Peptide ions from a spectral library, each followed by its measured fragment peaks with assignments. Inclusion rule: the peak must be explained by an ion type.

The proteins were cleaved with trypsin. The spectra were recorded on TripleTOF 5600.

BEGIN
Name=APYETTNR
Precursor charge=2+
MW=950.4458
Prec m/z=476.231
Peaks
136.076	208 "imm(Y)";
141.102	209 "a2";
390.210	312 "y3";
440.715	760 "y7++";
461.197	209 "b4";
491.255	635 "y4";
602.283	312 "y5-H2O";
620.296	739 "y5";
783.362	1000 "y6";
880.426	157 "y7"
END
Match probability: 99%

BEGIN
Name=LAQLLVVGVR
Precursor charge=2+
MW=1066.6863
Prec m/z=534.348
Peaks
313.189	315 "b3";
331.210	502 "y3";
413.253	187 "y4-NH3";
426.264	282 "b4";
430.277	635 "y4";
525.339	147 "p-H2O++";
529.339	635 "y5";
539.360	147 "b5";
638.415	135 "b6";
642.424	365 "y6";
755.504	1000 "y7";
866.538	147 "y8-NH3";
954.614	180 "y9"
END
Match probability: 99%